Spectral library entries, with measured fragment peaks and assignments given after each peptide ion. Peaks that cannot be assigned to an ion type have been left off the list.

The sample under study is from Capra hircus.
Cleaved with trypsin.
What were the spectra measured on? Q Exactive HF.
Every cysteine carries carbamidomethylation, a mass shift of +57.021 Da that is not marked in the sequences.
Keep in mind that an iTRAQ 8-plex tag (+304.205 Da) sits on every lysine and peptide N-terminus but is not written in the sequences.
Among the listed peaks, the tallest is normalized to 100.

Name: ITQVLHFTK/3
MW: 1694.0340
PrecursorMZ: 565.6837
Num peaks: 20
101.071 22 immonium Q
110.071 100 immonium H
230.114 6 int. TQ
305.210 20 whole tag
390.300 9 a1
418.294 64 b1
418.750 6 y4++
451.315 23 y1
498.812 3 b6++
501.331 9 b2-H2O
519.341 8 b2
552.364 19 y2
619.407 3 a3
629.393 8 b3-H2O
647.402 43 b3
699.431 16 y3
718.472 7 a4
746.468 29 b4
859.553 16 b5
949.561 3 y5
Reliability: 99%

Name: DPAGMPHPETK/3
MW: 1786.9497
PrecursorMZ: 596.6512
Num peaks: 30
102.055 3 immonium E
104.053 31 immonium M
110.071 43 immonium H
199.108 12 int. PE-CO
207.124 35 int. PH-CO
226.119 11 int. PAG
227.103 10 int. PE
235.119 30 int. PH
305.208 8 whole tag
328.149 4 int. PET
357.160 3 int. PAGM
389.732 6 y4++
420.235 100 b1
449.258 3 y5-H2O++
451.314 23 y1
458.260 3 y5++
517.287 4 b2
552.362 22 y2
570.311 3 b3-H2O
588.324 6 b3
591.271 6 int. PAGMPH
645.347 62 b4
663.395 4 y3-H2O
681.404 11 y3
684.864 3 y10++
748.393 19 a5
776.387 44 b5
778.457 50 y4
915.524 3 y5
1012.571 5 y6
Reliability: 99%